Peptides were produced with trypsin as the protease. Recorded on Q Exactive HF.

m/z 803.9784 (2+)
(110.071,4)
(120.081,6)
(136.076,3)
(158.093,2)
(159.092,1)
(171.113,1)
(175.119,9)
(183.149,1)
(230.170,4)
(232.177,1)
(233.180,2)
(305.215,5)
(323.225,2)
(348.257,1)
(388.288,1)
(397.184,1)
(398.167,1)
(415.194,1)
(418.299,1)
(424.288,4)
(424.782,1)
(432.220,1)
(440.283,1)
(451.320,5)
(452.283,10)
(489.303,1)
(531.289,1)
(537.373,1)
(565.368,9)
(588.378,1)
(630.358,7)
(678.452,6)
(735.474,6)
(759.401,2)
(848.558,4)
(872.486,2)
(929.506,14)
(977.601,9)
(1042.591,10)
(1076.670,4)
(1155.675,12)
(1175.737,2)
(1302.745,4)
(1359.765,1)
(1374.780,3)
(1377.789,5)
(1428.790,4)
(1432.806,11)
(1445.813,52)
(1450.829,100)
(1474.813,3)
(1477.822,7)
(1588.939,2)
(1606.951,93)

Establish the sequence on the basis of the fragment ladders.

The precursor appears at m/z 803.9784 with charge 2+; its neutral mass is 1605.942 Da.

y ladder as read from the C-terminus, with water plus a proton (19.018) as the base:
y1 175.119: +156.101 = R
y3 432.220: +257.101 = maybe A + W, or C(+57.02) + P, or E + Q; order not shown
y4 531.289: +99.069 = V
y5 630.358: +99.069 = V
y6 759.401: +129.043 = E
y7 872.486: +113.085 = L/I
y8 929.506: +57.020 = G
y9 1042.591: +113.085 = L/I
y10 1155.675: +113.084 = L/I
What remains between the final y ion and the whole peptide (MH+)? 451.27 = F with the terminal +304.21

b-ion ladder, read starting at the N-terminus, from a single proton (1.007):
b1 452.283: +451.276 = F with the terminal +304.21
b2 565.368: +113.085 = L/I
b3 678.452: +113.084 = L/I
b4 735.474: +57.022 = G
b5 848.558: +113.084 = L/I
b6 977.601: +129.043 = E
b7 1076.670: +99.069 = V
b8 1175.737: +99.067 = V
Remaining mass between the last b ion and MH+ - H2O: 413.20 = an unread stretch

From these steps alone: [TMTpro]-FLLGLEVV[257.101]R. Leu and Ile weigh the same, so both are written L.

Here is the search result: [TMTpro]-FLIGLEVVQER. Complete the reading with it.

QE accounts for the 257.101 gap (calc. 257.101).
Whole peptide: calculated 1605.941 Da, measured 1605.942.

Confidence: high
Annotation:
  120.081 Imm-F
  158.093 y1-NH3+
  175.119 y1+
  305.215 tag ion
  415.194 y3-NH3+
  424.288 a1+
  432.220 y3+
  452.283 b1+
  531.289 y4+
  537.373 a2+
  565.368 b2+
  630.358 y5+
  678.452 b3+
  735.474 b4+
  759.401 y6+
  848.558 b5+
  872.486 y7+
  929.506 y8+
  977.601 b6+
  1042.591 y9+
  1076.670 b7+
  1155.675 y10+
  1175.737 b8+
  1606.951 p+